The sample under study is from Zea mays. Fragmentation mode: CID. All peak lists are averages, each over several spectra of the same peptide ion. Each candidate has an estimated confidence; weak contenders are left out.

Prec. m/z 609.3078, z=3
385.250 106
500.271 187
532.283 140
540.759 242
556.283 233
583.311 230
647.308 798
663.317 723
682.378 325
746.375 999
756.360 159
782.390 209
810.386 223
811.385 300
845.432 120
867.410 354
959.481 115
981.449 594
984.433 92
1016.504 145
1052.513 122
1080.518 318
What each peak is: y3+ +IPR (385.250), y4+ +D (500.271), y5+ +M[Oxidation] (647.308), y6+ +V (746.375), y7+ +V (845.432), y8+ +N (959.481), y9+ +G (1016.504), b4+ (532.283), b5+ +M (663.317), b6+ +F (810.386), b7+ +G (867.410), b8+ +N (981.449), b9+ +V (1080.518), b9++ (540.759), y5-CH4SO+ (583.311), y6-CH4SO+ (682.378), a6+ (782.390), a9+ (1052.513)
Ranking:
1. RFLDMFGNVVM[Oxidation]DIPR [confident]
Modifications: oxidation on M11
Elemental formula: C81H128N22O22S2
Calculated monoisotopic mass: 1824.9015 Da
Intensity explained: 88%
Bonds covered: 9 of 14
Organism: Zea mays
Order taken from the database: R1-D4, I13-R15